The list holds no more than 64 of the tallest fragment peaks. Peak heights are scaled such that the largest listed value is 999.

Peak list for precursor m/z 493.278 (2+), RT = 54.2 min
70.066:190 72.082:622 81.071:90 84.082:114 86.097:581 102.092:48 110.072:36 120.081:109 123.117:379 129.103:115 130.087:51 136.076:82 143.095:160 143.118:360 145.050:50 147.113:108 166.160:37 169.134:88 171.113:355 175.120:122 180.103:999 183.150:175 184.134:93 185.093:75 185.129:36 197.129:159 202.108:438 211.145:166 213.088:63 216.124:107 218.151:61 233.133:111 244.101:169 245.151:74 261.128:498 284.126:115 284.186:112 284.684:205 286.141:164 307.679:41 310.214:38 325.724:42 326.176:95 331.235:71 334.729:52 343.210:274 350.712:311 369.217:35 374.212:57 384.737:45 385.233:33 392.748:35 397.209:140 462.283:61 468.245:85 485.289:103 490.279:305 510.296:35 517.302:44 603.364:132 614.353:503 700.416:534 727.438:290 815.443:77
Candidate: VADPLFPAR
Confidence: very strong
Alternative assignments: none
Molecular formula: C46H72N12O12 | Backbone bonds with an ion: 6 of 8 | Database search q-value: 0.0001 | Protein: 60S ribosomal protein L7a (Esi_0043_0040, D8LN40) | Location: 19-27 | Organism: Ectocarpus siliculosus | Neutral mass: 984.541 Da | Order not shown by the fragments: V1-A2, P7-A8
Marked peaks:
y1	175.120
y3	343.210
y4	490.279
y5	603.364
y6	700.416
y6^2	350.712
y7	815.443
b2	171.113
b3	286.141
a2	143.118
internal ADP	284.126
internal ADPL	397.209
imm. P	70.066
imm. V	72.082
imm. L/I	86.097
imm. F	120.081

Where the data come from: The sample was sourced from Ectocarpus siliculosus. Conditions of this sample: strain: Ec32; material: histones from isolated nuclei; extract: acid-extracted histones, SDS-PAGE gel band, protease digest. Cleavage enzyme: trypsin. The instrument in this experiment was Q Exactive HF-X; ions were fragmented by HCD.